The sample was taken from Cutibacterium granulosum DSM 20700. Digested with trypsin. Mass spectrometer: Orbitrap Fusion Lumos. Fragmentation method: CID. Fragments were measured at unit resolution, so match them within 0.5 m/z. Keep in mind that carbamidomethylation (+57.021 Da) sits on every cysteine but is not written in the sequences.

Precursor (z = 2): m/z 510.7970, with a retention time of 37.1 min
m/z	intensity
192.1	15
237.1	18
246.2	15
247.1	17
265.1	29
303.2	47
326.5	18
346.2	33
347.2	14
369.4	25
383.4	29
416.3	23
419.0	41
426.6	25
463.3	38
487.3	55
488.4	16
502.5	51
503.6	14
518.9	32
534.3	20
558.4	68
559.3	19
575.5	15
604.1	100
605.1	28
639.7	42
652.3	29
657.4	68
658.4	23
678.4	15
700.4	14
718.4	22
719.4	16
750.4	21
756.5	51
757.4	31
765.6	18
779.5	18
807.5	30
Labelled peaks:
246.2  y2+
303.2  y3+
416.3  y4+
487.3  y5+
558.4  y6+
657.4  y7+
756.5  y8+
265.1  b2+
463.3  b4+
534.3  b5+
718.4  b7+
247.1  b2-H2O+
346.2  b3-H2O+
700.4  b7-H2O+
237.1  a2+
488.4  y5+ 13C
559.3  y6+ 13C
658.4  y7+ 13C
757.4  y8+ 13C
Top hit: YTVVAAIGAR
Estimated confidence: firm
Elemental formula: C46H77N13O13
Precursor error: +3.0 ppm
Backbone bonds with an ion: 7 of 9
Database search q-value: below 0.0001